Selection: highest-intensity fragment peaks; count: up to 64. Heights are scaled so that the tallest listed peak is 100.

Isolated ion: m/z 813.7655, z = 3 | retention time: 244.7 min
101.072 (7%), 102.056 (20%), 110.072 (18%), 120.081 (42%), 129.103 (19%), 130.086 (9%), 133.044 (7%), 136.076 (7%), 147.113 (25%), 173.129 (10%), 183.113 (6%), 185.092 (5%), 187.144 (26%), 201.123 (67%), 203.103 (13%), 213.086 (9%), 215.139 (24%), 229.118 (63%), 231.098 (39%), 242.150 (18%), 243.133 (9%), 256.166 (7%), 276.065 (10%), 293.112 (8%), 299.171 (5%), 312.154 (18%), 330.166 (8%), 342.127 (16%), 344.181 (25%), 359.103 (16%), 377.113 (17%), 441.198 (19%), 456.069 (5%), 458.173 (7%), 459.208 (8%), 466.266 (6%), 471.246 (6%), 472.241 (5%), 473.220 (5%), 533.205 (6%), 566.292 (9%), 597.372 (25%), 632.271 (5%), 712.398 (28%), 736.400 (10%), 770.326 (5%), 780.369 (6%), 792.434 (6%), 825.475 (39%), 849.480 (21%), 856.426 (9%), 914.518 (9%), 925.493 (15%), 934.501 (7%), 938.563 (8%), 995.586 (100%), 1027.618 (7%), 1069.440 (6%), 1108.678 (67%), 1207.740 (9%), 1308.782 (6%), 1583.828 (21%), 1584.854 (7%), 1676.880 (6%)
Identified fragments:
y1 +K 147.113
y3(2+) +LI 187.144
y5 +SH 597.372
y6 +D 712.398
y7 +L 825.475
y8 +L 938.563
y9 +G 995.586
y10 +L 1108.678
y11 +V 1207.740
y12 +T 1308.782
y14 +C(cam)D 1583.828
y14(2+) 792.434
y17(2+) +QGV 934.501
b2 +VE 229.118
b3 +T 330.166
b4 +E 459.208
y1-H2O 129.103
y1-NH3 130.086
y17-H2O(2+) 925.493
b3-H2O 312.154
b4-H2O 441.198
a2 201.123
int. ET-CO 203.103
int. ET-H2O 213.086
int. EL-CO 215.139
int. ET 231.098
int. LQ 242.150
int. EL 243.133
int. C(cam)D 276.065
int. LQG 299.171
int. TEL 344.181
int. C(cam)DT-H2O 359.103
int. C(cam)DT 377.113
int. TELQ 472.241
int. ETEL 473.220
immonium Q 101.072
immonium E 102.056
immonium H 110.072
immonium C(cam) 133.044
Interpretation: VETELQGVC(cam)DTVLGLLDSHLIK, probability 99%
Calculated mass: 2438.2727 Da; Precursor mass error: +0.8 ppm; Share of listed intensity explained: 78%; Backbone bonds with an ion: 15 of 21; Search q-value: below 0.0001; Species: Homo sapiens

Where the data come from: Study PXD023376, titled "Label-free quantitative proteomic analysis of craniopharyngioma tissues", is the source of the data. Species sampled: Homo sapiens. The digesting enzyme was trypsin. Acquired on Q Exactive Plus with HCD.